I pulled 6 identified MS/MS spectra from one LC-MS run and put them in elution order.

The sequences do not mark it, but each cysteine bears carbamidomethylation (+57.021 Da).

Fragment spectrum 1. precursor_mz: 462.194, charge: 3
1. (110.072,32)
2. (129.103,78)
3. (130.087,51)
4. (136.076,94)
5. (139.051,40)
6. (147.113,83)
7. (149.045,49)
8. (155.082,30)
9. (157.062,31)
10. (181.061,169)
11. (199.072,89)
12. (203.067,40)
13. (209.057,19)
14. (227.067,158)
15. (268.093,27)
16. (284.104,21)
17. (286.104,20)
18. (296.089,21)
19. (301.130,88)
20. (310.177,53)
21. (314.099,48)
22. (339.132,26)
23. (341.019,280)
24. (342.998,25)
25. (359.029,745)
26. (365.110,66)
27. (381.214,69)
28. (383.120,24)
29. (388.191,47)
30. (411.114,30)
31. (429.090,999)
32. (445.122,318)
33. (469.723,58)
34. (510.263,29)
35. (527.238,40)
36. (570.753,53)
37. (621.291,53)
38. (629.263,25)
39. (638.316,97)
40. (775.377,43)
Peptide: EDSDYHQEAYK (firm, 99%)
Intensity explained: 25%; Cleavages seen: 9 of 10; Protein match: Max-like protein X (MLX, Q9UH92)
Explained peaks:
110.072 immonium H
129.103 y1-H2O
130.087 y1-NH3
136.076 immonium Y
147.113 y1
227.067 b2-H2O
310.177 y2
314.099 b3-H2O
381.214 y3
388.191 y6^2
469.723 y7^2
510.263 y4
527.238 y8^2
570.753 y9^2
621.291 y5-NH3
638.316 y5
775.377 y6

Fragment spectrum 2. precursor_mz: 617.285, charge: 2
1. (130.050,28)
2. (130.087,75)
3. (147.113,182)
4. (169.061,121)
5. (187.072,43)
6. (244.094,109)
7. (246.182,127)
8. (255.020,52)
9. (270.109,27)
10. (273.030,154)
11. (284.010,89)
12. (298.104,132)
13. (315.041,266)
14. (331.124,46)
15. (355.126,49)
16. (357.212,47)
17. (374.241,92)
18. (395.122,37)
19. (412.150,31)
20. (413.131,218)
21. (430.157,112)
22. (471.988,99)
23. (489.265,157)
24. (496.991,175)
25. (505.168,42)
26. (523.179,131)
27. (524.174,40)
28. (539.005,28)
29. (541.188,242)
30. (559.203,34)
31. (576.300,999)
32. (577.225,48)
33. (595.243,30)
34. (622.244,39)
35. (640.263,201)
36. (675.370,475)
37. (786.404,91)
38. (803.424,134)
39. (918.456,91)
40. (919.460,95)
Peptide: EGEDQVSDQVK (firm, 99%)
Intensity explained: 74%; Cleavages seen: 9 of 10; Protein match: Max-like protein X (MLX, Q9UH92)
Explained peaks:
130.087 y1-NH3
147.113 y1
169.061 b2-H2O
187.072 b2
244.094 internal-DQ
246.182 y2
298.104 b3-H2O
331.124 internal-SDQ
357.212 y3-NH3
374.241 y3
413.131 b4-H2O
430.157 internal-GEDQ
489.265 y4
541.188 b5-H2O
559.203 b5
576.300 y5
640.263 b6-H2O
675.370 y6
786.404 y7-NH3
803.424 y7
918.456 y8
919.460 y8 13C

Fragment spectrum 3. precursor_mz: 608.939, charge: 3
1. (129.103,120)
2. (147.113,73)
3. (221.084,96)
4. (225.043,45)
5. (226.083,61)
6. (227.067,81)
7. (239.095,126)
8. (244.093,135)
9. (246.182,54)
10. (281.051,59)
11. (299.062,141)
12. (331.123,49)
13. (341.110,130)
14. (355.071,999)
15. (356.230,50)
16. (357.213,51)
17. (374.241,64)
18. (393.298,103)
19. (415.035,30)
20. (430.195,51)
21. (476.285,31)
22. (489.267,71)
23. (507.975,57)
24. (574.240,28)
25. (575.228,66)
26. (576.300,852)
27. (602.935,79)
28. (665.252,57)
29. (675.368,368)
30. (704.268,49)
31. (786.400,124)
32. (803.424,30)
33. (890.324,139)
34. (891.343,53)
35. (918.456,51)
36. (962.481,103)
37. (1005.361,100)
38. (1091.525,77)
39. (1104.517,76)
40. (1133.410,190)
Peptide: QDNPHEGEDQVSDQVK (firm, 99%)
Intensity explained: 62%; Cleavages seen: 10 of 15; Protein match: Max-like protein X (MLX, Q9UH92)
Explained peaks:
129.103 y1-H2O
147.113 y1
226.083 b2-H2O
227.067 b2-NH3
244.093 b2
246.182 y2
331.123 internal-SDQ
341.110 b3-NH3
356.230 y3-H2O
357.213 y3-NH3
374.241 y3
430.195 internal-DQVS
489.267 y4
574.240 b5-H2O
575.228 b5-NH3
576.300 y5
602.935 precursor-H2O^3
665.252 internal-PHEGED
675.368 y6
704.268 b6-NH3
786.400 y7-NH3
803.424 y7
890.324 b8-NH3
918.456 y8
1005.361 b9-NH3
1104.517 y10
1133.410 b10-NH3

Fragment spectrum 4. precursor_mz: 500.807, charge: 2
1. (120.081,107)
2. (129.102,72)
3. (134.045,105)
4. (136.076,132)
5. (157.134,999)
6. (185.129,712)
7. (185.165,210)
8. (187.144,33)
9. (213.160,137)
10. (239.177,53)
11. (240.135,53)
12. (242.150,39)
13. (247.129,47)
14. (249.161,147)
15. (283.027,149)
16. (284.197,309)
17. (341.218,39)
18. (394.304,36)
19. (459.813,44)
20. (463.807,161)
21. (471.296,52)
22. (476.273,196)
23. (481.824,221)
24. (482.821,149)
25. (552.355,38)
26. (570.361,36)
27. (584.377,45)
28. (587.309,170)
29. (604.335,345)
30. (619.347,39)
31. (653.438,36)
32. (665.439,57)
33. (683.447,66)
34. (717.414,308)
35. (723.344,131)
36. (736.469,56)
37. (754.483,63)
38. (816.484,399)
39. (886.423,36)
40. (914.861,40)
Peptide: AIVLQKTID (firm, 99%)
Intensity explained: 70%; Cleavages seen: 7 of 8; Protein match: Max-like protein X (MLX, Q9UH92)
Explained peaks:
134.045 y1
157.134 a2
185.129 b2
185.165 internal-IV-CO
213.160 internal-IV
242.150 internal-LQ
247.129 y2
284.197 b3
341.218 internal-VLQ
471.296 internal-LQKT
476.273 y4
587.309 y5-NH3
604.335 y5
653.438 b6
717.414 y6
736.469 b7-H2O
754.483 b7
816.484 y7

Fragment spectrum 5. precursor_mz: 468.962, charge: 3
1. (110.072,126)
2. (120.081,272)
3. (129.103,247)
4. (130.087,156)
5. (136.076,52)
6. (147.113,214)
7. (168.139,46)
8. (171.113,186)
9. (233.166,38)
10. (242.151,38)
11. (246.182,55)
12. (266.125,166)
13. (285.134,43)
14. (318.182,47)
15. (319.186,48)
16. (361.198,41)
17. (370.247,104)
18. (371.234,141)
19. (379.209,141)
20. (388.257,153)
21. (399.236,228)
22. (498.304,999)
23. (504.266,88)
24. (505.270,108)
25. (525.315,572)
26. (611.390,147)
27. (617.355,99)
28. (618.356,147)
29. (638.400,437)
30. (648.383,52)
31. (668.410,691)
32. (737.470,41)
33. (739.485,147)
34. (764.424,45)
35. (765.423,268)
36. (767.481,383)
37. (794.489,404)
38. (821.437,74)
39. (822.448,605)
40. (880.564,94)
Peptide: REIVIGVLHQLK (firm, 99%)
Intensity explained: 71%; Cleavages seen: 8 of 11; Protein match: Max-like protein X (MLX, Q9UH92)
Explained peaks:
110.072 immonium H
129.103 y1-H2O
130.087 y1-NH3
147.113 y1
171.113 internal-IG
242.151 internal-QL
266.125 internal-HQ
370.247 y3-H2O
379.209 internal-LHQ
388.257 y3
399.236 b3
498.304 b4
525.315 y4
611.390 b5
638.400 y5
668.410 b6
737.470 y6
739.485 a7
767.481 b7
794.489 y7
880.564 b8

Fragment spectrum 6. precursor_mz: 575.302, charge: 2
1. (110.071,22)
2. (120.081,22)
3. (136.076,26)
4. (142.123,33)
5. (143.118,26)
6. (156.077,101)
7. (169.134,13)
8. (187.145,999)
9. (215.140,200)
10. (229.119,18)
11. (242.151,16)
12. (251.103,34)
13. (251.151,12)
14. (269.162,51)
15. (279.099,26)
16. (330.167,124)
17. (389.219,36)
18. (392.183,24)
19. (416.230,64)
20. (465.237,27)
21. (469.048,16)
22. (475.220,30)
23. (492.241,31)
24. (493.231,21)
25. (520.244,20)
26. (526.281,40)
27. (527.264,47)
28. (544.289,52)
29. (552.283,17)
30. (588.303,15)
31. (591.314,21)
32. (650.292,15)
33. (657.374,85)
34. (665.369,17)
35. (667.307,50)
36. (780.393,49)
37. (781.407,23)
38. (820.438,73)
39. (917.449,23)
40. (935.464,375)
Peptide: TIDYIQFLH (firm, 99%)
Intensity explained: 90%; Cleavages seen: 7 of 8; Protein match: Max-like protein X (MLX, Q9UH92)
Explained peaks:
110.071 immonium H
120.081 immonium F
136.076 immonium Y
156.077 y1
187.145 a2
215.140 b2
229.119 internal-ID
242.151 internal-IQ
251.103 internal-DY-CO
251.151 y2-H2O
269.162 y2
279.099 internal-DY
330.167 b3
389.219 internal-IQF
392.183 internal-IDY
416.230 y3
465.237 a4
475.220 b4-H2O
493.231 b4
520.244 internal-DYIQ
526.281 y4-H2O
527.264 y4-NH3
544.289 y4
552.283 internal-YIQF
588.303 b5-H2O
657.374 y5
820.438 y6
917.449 y7-H2O
935.464 y7

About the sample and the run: The sample was sourced from Homo sapiens. The spectra were recorded with HCD fragmentation.